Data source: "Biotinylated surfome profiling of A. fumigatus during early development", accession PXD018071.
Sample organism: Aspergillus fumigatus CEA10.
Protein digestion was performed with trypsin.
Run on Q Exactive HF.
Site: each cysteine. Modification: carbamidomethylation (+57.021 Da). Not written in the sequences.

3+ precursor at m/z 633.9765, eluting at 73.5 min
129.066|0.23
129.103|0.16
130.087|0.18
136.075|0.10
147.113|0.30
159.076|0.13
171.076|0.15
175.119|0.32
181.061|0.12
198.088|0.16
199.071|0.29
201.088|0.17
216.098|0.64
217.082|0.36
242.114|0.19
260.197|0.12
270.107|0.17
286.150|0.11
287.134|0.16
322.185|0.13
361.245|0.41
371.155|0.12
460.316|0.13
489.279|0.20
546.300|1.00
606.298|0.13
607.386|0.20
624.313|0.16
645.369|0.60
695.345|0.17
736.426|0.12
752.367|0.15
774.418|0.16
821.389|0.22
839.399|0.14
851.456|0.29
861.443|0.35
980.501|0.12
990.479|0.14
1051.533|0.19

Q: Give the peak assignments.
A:
ion	m/z
y1+ +R	175.119
y4+ +SVQ	489.279
y5+ +G	546.300
y6+ +V	645.369
y7+ +E	774.418
y8+ +S	861.443
y9+ +E	990.479
b3+ +ALH	322.185
b7+	624.313
b8+ +A	695.345
b9+ +G	752.367
b10+ +S	839.399
y2-NH3+	286.150
b7-H2O+	606.298
b10-H2O+	821.389
internal AG	129.066
internal SA	159.076
internal ES-H2O	199.071
internal AE	201.088
internal ES	217.082

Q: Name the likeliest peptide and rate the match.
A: ALHSGSAAGSAESEVGSVQR - secure
Probable second peptide in the scan: TNAENEFVTIK (2+), giving y1+ 147.113, b2+ 216.098, y2+ 260.197, b3+ 287.134, y3+ 361.245, y4+ 460.316, y6+ 736.426